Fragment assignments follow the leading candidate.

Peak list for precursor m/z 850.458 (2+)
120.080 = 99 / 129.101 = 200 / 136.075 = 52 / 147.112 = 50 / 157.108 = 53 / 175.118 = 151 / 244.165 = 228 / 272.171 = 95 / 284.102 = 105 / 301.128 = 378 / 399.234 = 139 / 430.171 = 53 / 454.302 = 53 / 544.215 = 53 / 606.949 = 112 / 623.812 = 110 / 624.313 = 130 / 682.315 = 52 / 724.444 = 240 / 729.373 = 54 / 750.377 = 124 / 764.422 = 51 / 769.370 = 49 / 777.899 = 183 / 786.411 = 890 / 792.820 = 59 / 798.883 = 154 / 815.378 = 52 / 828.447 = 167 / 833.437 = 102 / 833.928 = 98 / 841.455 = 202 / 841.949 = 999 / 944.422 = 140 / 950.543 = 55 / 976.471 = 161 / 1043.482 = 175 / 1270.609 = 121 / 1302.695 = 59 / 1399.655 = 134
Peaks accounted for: 129.10 y1-H2O | 136.08 imm(Y) | 147.11 y1 | 244.17 y2 | 399.23 b3 | 454.30 y4 | 623.81 b10++ | 624.31 b10++ isotope | 724.44 y6 | 750.38 b6 | 841.46 prec-H2O++ | 841.95 prec-NH3++ | 950.54 y8 | 976.47 b8
Top candidate: RLESYTPENRPLPK - probable
Chemical formula: C75H122N22O23
Monoisotopic mass: 1698.9053 Da
Backbone bonds with an ion: 6 of 13
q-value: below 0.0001
Protein match: phosphoserine transaminase (PTTT1_LOCUS269, A0A8J9WZU8)
Taxon: Phaeodactylum tricornutum

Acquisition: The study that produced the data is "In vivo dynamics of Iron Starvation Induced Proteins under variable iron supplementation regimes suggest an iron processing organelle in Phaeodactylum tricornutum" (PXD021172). The sample analysed here came from Phaeodactylum tricornutum. The sample: material: cells. Protease used: trypsin. Measured on Q Exactive Plus.